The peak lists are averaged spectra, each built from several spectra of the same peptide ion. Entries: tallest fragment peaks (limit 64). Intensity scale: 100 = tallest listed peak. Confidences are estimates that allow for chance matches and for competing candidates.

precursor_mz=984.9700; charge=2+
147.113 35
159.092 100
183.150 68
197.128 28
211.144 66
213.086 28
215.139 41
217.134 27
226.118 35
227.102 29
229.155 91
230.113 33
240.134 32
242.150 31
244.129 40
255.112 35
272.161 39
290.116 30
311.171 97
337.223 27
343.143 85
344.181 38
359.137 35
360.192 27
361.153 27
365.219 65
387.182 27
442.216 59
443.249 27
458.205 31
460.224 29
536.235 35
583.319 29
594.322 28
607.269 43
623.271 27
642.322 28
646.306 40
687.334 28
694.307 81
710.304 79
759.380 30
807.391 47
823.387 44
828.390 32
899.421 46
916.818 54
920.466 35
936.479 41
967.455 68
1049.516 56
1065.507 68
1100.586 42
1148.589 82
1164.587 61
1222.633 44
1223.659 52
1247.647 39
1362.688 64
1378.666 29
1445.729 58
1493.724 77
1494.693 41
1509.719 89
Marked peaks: {"y1": 147.113, "int. ISA": 272.161, "int. AMS": 290.116, "b4-H2O": 343.143, "b4": 361.153, "y3-H2O": 387.182, "b5-H2O": 442.216, "int. ELIS": 443.249, "b5": 460.224, "y4": 536.235, "b6": 607.269, "y6": 694.307, "y7": 807.391, "y8": 920.466, "y9": 1049.516, "y10": 1148.589, "y11": 1247.647, "b13": 1362.688, "y13-CH4SO": 1445.729, "y13": 1509.719}
Peptide call: AAMSVM[+15.9949]DVVELISAMEEK - 70%; AAM[+15.9949]SVMDVVELISAMEEK - 20%; AAMSVMDVVELISAM[+15.9949]EEK - 5%

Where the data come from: organism=Escherichia coli. Fragmented by HCD.